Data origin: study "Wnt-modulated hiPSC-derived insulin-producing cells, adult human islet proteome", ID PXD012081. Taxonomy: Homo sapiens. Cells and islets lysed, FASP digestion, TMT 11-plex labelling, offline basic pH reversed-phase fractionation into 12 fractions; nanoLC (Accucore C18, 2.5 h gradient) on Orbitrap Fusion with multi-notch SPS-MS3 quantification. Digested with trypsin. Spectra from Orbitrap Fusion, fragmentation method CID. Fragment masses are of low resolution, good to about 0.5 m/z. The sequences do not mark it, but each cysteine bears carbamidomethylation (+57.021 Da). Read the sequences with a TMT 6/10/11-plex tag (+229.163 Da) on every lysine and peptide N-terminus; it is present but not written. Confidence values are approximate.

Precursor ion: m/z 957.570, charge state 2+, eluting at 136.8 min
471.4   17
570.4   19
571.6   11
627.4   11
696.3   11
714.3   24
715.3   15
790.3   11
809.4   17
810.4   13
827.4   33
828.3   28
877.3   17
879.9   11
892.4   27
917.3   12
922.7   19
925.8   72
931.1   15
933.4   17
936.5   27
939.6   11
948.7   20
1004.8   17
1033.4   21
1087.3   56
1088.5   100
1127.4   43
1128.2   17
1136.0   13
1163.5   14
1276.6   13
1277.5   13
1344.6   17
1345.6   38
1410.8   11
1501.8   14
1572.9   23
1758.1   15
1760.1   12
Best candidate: IAGVGSLPLSGVEEK (prob. 0.99)
PTMs: only the fixed ones
Share of listed intensity explained: 30%
Bonds covered: 7 of 14
Source protein: Histone-lysine N-methyltransferase 2B (KMT2B, Q9UMN6)
Protein's organism: Homo sapiens
Neutral mass: 1913.125 Da
Identified fragments: b3 at 471.4, b4 at 570.4, b5 at 627.4, b6-H2O at 696.3, b6 at 714.3, y5 at 790.3, b7-H2O at 809.4, b7 at 827.4, y6 at 877.3, precursor-H2O²⁺ at 948.7, y8 at 1087.3, b11-H2O at 1163.5, y11 at 1344.6